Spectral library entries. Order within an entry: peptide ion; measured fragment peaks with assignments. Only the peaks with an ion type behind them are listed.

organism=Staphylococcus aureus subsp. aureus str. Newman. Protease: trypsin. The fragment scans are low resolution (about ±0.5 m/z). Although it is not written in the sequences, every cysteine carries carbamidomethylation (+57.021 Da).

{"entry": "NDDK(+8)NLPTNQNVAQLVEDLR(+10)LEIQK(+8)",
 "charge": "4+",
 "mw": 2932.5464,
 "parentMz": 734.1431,
 "mz_array": [230.07, 345.17, 459.45, 481.26, 574.81, 630.96, 672.73, 681.30, 687.53, 708.26, 743.19, 751.62, 787.13, 836.73, 893.66, 902.30, 934.76, 957.77, 1014.80, 1020.62, 1065.09],
 "intensity_array": [1, 2, 6, 1, 5, 9, 12, 13, 10, 31, 10, 14, 100, 37, 48, 40, 9, 17, 8, 3, 3],
 "annotation": ["b2", "b3", "y7(2+)", "b4", "b10(2+)", "y10(2+)", "b12-H2O(2+) or b12-NH3(2+)", "b12(2+)", "y11(2+)", "b6", "y19(3+) or y12-NH3(2+)", "y12(2+)", "y13(2+)", "y14(2+)", "y15(2+)", "y23(3+)", "y24-H2O(3+)", "y16(2+)", "y17(2+)", "b9", "y18(2+)"]}
Confidence: 99%

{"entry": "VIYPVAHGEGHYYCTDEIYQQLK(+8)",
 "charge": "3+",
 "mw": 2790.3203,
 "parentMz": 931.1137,
 "mz_array": [581.11, 662.59, 687.50, 688.56, 806.22, 854.77, 860.56, 913.53, 948.52, 966.62, 1006.47, 1044.55, 1053.28, 1075.29, 1110.85, 1145.79, 1160.50, 1208.86, 1290.42, 1305.80, 1306.76],
 "intensity_array": [4, 9, 10, 3, 47, 12, 84, 10, 3, 4, 9, 7, 14, 14, 12, 6, 12, 100, 48, 10, 3],
 "annotation": ["b11(2+)", "b12(2+)", "y5", "y5 isotope", "y20(3+)", "y21-H2O(3+) or y21-NH3(3+)", "y21(3+)", "y14(2+)", "b9-H2O", "b9", "y16(2+)", "y8", "b18(2+)", "y17(2+)", "y18(2+)", "y9", "b11 or y19(2+)", "y20(2+)", "y21(2+)", "y10", "y10 isotope"]}
Confidence: 99%